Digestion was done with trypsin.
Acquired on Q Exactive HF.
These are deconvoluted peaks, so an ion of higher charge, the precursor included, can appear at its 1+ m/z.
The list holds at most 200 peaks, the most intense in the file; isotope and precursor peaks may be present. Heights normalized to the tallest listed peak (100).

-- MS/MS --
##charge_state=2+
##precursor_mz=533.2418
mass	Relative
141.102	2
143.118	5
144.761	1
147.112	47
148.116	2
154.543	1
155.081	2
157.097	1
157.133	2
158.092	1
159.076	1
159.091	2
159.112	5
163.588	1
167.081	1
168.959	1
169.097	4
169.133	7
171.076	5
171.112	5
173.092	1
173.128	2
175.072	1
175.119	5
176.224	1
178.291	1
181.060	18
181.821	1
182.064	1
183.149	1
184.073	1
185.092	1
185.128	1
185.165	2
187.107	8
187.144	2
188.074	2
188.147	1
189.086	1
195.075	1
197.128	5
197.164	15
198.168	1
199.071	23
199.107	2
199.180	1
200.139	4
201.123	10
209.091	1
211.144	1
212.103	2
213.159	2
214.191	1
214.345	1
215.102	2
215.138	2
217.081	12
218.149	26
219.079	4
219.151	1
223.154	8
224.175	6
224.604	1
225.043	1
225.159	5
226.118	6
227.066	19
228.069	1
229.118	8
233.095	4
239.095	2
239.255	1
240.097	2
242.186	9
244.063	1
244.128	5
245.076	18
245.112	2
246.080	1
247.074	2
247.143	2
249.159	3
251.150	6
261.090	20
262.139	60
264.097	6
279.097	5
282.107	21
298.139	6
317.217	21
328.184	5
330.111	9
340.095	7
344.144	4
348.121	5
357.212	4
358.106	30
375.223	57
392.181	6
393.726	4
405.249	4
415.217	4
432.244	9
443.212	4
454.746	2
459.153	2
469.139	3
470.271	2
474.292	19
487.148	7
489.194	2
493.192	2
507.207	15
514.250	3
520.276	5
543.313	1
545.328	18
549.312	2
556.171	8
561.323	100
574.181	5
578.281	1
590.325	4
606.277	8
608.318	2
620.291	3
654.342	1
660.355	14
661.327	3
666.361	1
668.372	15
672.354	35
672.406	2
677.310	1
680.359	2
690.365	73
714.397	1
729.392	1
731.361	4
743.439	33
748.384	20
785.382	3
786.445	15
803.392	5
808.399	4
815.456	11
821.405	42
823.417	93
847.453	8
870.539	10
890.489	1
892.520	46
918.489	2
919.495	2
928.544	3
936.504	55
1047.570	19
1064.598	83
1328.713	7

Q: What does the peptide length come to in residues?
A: 9 residues in total.

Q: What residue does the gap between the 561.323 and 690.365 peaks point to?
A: For a gap of 129.042, the match is glutamate (E), with residue mass 129.043.

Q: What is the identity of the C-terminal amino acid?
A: K = lysine.

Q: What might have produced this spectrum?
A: EDMESVLDK, 99%

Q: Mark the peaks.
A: {"147.112": "y1", "148.116": "y1+i", "217.081": "a2", "227.066": "b2-H2O", "228.069": "b2-H2O+i", "244.128": "y2-H2O", "245.076": "b2", "245.112": "y2-NH3", "246.080": "b2+i", "262.139": "y2", "328.184": "int VLD", "348.121": "a3", "357.212": "y3-H2O", "358.106": "b3-H2O", "375.223": "y3", "415.217": "int SVLD", "474.292": "y4", "487.148": "b4-H2O", "543.313": "y5-H2O", "561.323": "y5", "574.181": "b5-H2O", "672.354": "y6-H2O", "690.365": "y6", "803.392": "y7-H2O", "821.405": "y7"}

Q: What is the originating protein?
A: Signal recognition particle receptor subunit alpha (Srpra, Q9DBG7), residues 334 to 342.

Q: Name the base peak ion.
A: That's y5 at m/z 561.323, in other words the last 5 residues (SVLDK), charge 1+.